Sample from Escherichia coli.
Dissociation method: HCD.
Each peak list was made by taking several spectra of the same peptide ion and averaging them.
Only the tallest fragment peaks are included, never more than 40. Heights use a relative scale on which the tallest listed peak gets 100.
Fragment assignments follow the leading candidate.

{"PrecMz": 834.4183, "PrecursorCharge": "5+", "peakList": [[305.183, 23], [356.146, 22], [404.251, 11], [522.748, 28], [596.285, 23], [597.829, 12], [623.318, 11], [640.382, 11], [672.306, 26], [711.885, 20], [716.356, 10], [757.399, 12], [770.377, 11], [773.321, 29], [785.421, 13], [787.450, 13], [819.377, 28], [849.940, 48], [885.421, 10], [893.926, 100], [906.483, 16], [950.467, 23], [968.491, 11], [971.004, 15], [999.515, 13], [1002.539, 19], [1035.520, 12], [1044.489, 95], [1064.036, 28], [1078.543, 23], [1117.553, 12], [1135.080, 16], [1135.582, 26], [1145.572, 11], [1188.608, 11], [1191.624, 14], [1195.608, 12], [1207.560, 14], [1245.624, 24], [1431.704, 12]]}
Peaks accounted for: {"y3": 305.18, "y4": 404.25, "y6": 640.38, "y7": 787.45, "y9": 1002.54, "y11": 1188.61, "y12": 1245.62, "y12++": 623.32, "y13": 1431.70, "y13++": 716.36, "y16++": 893.93, "y16+++": 596.29, "y17++": 950.47, "y19++": 1035.52, "b17++": 968.49, "b19++": 1078.54, "b20++": 1135.08, "b21++": 1191.62, "y16-NH3++": 885.42, "int(PEE)": 356.15, "b20++ 13C": 1135.58}
Best hit: IDKPEADPDRVKNELSQYGILPEEWGGESQFVHVSAK [90%]
Mods: none; Molecular formula: C185H283N49O61; Share of listed intensity explained: 49%; Protein match: Translation initiation factor IF-2 (infB, P0A705)